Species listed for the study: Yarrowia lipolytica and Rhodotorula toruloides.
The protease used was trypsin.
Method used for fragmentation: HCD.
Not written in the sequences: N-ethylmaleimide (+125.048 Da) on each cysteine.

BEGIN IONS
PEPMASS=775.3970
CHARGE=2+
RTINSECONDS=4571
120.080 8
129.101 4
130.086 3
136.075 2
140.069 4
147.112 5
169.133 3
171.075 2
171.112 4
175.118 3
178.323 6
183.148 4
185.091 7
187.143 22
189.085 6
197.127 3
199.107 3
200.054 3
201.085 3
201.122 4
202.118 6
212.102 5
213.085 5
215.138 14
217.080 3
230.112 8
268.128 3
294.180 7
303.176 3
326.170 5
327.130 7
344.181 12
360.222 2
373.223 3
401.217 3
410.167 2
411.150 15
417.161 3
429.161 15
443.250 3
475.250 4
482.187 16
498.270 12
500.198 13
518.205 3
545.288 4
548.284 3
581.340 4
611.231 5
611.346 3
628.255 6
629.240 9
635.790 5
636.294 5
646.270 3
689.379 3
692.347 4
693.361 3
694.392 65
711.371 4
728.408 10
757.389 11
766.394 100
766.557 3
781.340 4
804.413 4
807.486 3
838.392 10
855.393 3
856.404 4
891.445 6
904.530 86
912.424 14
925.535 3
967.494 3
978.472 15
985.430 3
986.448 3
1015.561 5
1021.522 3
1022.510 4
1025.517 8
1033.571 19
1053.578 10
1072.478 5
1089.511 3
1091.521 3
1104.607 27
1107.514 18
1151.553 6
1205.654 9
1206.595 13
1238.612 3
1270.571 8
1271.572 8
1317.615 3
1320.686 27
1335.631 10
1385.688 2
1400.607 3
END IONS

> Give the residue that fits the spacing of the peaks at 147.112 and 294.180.
Measured gap 147.068 versus residue mass 147.068: a match to phenylalanine (F).

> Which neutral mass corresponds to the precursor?
From (m/z − 1.00728) × 2 we get 1548.779 Da.

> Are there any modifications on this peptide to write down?
Yes, specifically deamidation on N3.

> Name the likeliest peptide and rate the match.
QTN[Deamidated]TAEPIPVGFFK
Conf.: firm

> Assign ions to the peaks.
- y1 +K, 147.112
- y2 +F, 294.180
- y4 +GF, 498.270
- y6 +PV, 694.392
- y7 +I, 807.486
- y8 +P, 904.530
- y9 +E, 1033.571
- y10 +A, 1104.607
- y11 +T, 1205.654
- y12 +N[Deamidated], 1320.686
- y13 2+ +T, 711.371
- b2 +QT, 230.112
- b6, 646.270
- b8 +PI, 856.404
- y1-H2O, 129.101
- y1-NH3, 130.086
- y9-H2O, 1015.561
- b2-H2O, 212.102
- b2-NH3, 213.085
- b3-H2O, 327.130
- b4-NH3, 429.161
- b5-NH3, 500.198
- b6-H2O, 628.255
- b6-NH3, 629.240
- b8-H2O, 838.392
- b11-H2O, 1091.521
- b12-H2O, 1238.612
- b13-H2O, 1385.688
- a2, 202.118
- precursor-H2O 2+, 766.394
- internal PV-CO, 169.133
- internal TN[Deamidated]-CO, 189.085
- internal PV, 197.127
- internal AE, 201.085
- internal TN[Deamidated], 217.080
- internal PVGF, 401.217
- internal N[Deamidated]TAE, 417.161
- internal PVGFF, 548.284
- F immonium, 120.080

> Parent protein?
Eukaryotic translation initiation factor 3 subunit C (NIP1, A0A061B3B0, Rhodotorula toruloides), residues 158 to 171.

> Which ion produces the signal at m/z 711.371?
It is y13 2+ at m/z 711.371: the last 13 residues (TNTAEPIPVGFFK), charge 2+.

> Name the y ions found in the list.
y1, y2, y4, y6, y7, y8, y9, y10, y11, y12 and y13.

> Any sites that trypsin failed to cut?
No.